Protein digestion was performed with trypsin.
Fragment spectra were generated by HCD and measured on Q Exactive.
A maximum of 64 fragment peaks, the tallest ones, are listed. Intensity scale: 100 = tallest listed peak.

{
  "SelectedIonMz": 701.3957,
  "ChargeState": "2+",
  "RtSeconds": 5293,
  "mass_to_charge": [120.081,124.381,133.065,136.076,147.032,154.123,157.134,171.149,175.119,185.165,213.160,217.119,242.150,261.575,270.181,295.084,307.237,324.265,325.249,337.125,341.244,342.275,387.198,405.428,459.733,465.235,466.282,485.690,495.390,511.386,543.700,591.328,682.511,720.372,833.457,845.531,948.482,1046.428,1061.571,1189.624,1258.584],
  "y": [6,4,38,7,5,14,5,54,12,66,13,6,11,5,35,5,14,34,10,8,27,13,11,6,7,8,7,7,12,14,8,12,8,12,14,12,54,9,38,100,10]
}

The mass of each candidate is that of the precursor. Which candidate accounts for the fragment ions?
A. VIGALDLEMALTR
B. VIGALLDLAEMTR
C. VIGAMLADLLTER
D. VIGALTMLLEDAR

Candidate A. Series b and y, matched ions: 9 for A, 7 for B, 5 for C and 6 for D.

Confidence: confident
Ion assignments:
175.12: y1
185.17: a2
213.16: b2
242.15: internal IGA
270.18: b3
591.33: y5
720.37: y6
833.46: y7
948.48: y8
1061.57: y9
1189.62: y11